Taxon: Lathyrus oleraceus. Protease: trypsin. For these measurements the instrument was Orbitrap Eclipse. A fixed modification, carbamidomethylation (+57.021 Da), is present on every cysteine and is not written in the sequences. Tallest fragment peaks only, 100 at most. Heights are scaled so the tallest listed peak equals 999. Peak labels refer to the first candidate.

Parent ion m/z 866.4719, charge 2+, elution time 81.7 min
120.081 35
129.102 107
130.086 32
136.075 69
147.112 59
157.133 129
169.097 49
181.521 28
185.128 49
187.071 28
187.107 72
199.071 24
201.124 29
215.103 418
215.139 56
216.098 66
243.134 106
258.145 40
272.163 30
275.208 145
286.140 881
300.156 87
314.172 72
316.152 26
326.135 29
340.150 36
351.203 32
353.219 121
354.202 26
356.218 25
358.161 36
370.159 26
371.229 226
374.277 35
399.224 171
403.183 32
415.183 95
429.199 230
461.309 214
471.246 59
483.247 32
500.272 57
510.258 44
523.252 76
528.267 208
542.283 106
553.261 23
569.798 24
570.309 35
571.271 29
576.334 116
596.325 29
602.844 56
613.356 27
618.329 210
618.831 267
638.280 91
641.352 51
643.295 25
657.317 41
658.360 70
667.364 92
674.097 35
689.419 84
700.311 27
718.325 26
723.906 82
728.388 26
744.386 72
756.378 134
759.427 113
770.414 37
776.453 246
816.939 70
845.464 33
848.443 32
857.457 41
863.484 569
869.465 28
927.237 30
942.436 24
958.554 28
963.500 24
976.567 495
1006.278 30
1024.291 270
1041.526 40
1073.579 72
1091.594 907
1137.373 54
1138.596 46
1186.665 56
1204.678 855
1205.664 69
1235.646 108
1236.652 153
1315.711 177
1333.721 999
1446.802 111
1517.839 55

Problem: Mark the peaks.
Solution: 147.112: y1 +K; 275.208: y2 +K; 374.277: y3 +V; 461.309: y4 +S; 576.334: y5 +D; 689.419: y6 +L; 776.453: y7 +S; 863.484: y8 +S; 976.567: y9 +L; 1091.594: y10 +D; 1204.678: y11 +L; 602.844: y11++; 1333.721: y12 +E; 667.364: y12++; 1446.802: y13 +I; 723.906: y13++; 1517.839: y14 +A; 759.427: y14++; 816.939: y15++ +D; 215.103: b2 +VD; 286.140: b3 +A; 399.224: b4 +I; 528.267: b5 +E; 641.352: b6 +L; 756.378: b7 +D; 869.465: b8 +L; 129.102: y1-H2O; 130.086: y1-NH3; 958.554: y9-H2O; 1073.579: y10-H2O; 1186.665: y11-H2O; 1315.711: y12-H2O; 658.360: y12-H2O++; 510.258: b5-H2O; 1138.596: b11-H2O; 187.107: a2; 258.145: a3; 371.229: a4; 500.272: a5; 613.356: a6; 728.388: a7; 157.133: int. AI-CO; 185.128: int. AI; 187.071: int. DA; 201.124: int. LS; 215.139: int. IE-CO; 243.134: int. IE; 300.156: int. DAI; 314.172: int. AIE; 316.152: int. DLS; 340.150: int. ELD-H2O; 356.218: int. IEL; 358.161: int. ELD; 403.183: int. DLSS; 429.199: int. DAIE; 471.246: int. IELD

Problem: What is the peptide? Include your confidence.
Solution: VDAIELDLSSLDSVKK
Confidence in the match: very high
Other contenders: n/a

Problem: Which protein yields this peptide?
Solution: Short-chain dehydrogenase TIC 32, chloroplastic (TIC32, Q6RVV4, Pisum sativum), residues 83 to 98 (other genes whose proteins hold it: 1).

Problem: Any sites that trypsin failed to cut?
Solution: Missed cleavage count: 1; located after K15.

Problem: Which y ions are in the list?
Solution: y1, y2, y3, y4, y5, y6, y7, y8, y9, y10, y11, y12, y13, y14 and y15.

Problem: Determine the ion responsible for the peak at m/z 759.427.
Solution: The identity of the m/z 759.427 peak is y14++: the last 14 residues (AIELDLSSLDSVKK), charge 2+.